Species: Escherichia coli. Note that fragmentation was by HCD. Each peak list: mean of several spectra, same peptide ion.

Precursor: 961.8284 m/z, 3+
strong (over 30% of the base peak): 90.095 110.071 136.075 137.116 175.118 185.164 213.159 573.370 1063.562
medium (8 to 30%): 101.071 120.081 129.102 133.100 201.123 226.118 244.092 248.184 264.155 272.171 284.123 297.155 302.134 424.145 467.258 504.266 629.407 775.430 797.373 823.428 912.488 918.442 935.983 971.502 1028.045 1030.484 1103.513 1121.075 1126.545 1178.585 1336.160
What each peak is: y1 at 175.118; y5 at 573.370; y7 at 775.430; y8 at 912.488; y16++ at 935.983; y17++ at 971.502; y18++ at 1028.045; y19++ at 1063.562; y20++ at 1121.075; y21++ at 1178.585; y24++ at 1336.160; b2 at 213.159; a2 at 185.164; int. VSD-H2O at 284.123; int. VSD at 302.134; imm(Q) at 101.071; imm(H) at 110.071
Assignment: IVSDLDDAIAHIREHGTQHSDAILTR
Conf.: probable
Modifications: none | Calculated mass: 2882.4635 Da | Protein's organism: Escherichia coli | Residues the ladder does not order: I1-V2, S3-L5, H11-Q18, S20-D21, A22-T25